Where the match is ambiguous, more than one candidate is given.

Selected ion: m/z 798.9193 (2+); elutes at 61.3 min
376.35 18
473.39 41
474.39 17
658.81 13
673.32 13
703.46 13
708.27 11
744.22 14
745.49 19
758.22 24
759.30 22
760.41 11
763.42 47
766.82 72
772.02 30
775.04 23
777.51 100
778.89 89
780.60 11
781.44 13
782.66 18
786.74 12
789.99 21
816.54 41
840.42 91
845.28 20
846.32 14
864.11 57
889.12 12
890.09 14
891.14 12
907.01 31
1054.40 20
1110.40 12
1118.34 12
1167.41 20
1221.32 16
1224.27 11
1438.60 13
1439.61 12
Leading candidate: [+229.1629]-ALEC[+57.0215]MQVC[+57.0215]K[+229.1629] (prob. 0.90)
Modifications: a TMT 6/10/11-plex tag on the N-terminus, carbamidomethylation on C4, carbamidomethylation on C8 and a TMT 6/10/11-plex tag on K9
Theoretical neutral mass: 1595.8239 Da
Mass error: +0.1 ppm
Matched intensity: 13%
Bonds covered: 4 of 8
Species: Homo sapiens
Neutral mass: 1595.824 Da
Explained peaks: y_4 (763.42) | precursor-18^2 (789.99) | y_6 (1054.40) | y_1 (376.35) | b_8 (1221.32) | b_4 (703.46)

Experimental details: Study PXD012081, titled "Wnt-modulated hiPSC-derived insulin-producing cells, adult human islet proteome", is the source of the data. The sample was obtained from Homo sapiens. Experimental condition: run type: fraction series; material: hiPSC-derived pancreatic endocrine cells and adult pancreatic islets (mixed in TMT pool); extract: basic pH reversed-phase peptide fraction. Digestion of the proteins employed trypsin. The instrument was Orbitrap Fusion, and the fragmentation method was CID. The fragment scans are low resolution (about ±0.5 m/z).